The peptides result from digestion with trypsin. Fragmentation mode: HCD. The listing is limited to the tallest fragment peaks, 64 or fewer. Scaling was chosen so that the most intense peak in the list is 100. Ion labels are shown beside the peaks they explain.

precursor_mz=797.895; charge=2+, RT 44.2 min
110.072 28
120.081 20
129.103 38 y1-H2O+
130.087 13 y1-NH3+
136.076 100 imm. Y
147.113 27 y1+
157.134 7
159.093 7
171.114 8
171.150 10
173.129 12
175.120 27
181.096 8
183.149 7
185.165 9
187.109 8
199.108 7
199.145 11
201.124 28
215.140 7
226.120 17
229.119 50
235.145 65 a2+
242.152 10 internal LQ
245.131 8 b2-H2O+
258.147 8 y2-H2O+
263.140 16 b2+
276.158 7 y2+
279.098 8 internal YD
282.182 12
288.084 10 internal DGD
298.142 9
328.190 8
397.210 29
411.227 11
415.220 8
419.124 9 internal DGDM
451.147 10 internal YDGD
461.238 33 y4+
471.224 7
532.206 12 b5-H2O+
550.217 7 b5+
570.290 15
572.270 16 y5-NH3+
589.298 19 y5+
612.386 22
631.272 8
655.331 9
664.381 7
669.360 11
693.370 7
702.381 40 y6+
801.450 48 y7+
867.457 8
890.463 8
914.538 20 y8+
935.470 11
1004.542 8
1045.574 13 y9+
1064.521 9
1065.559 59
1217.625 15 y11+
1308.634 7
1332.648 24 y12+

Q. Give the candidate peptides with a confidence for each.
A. VYDGDMIVLQGQEK - 0.99

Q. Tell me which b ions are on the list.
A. b2 and b5.

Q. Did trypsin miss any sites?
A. No missed sites.